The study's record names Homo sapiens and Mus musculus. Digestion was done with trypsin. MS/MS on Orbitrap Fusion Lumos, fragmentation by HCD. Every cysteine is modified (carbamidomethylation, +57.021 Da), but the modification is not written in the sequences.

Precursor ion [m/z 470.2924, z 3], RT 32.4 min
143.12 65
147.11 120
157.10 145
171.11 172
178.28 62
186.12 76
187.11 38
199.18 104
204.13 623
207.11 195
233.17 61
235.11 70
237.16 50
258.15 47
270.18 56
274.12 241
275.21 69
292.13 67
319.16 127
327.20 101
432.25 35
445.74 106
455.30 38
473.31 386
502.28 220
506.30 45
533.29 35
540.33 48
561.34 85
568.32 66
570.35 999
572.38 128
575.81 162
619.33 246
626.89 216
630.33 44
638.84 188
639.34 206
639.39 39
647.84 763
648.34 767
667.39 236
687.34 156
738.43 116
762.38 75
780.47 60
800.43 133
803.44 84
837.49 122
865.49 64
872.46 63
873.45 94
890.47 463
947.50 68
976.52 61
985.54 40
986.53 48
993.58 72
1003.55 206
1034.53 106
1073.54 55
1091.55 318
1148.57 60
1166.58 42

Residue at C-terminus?
That is lysine (K).

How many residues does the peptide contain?
Length: 12 residues.

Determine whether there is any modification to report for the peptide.
Yes. What should be reported: carbamylation on the N-terminus.

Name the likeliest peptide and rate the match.
[Carbamyl]-LIPRNTVVPTKK (highly likely, 85%)

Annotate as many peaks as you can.
y1 (147.11) | b1 (157.10) | y4^2 (237.16) | b2 (270.18) | y2 (275.21) | int(PTK) (327.20) | y4-H2O (455.30) | y4 (473.31) | y10-H2O^2 (561.34) | int(PRNTV) (568.32) | y10^2 (570.35) | y5 (572.38) | y11^2 (626.89) | int(PRNTVV) (667.39) | b6 (738.43) | b7 (837.49)

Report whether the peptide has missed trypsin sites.
The number of missed sites is 2: after R4 and K11.

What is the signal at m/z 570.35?
m/z: 570.35 | Ion: y10^2 | Description: the last 10 residues (PRNTVVPTKK), charge 2+

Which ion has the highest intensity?
m/z 570.35 represents y10^2, namely the last 10 residues (PRNTVVPTKK), charge 2+.

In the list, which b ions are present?
b1, b2, b6 and b7.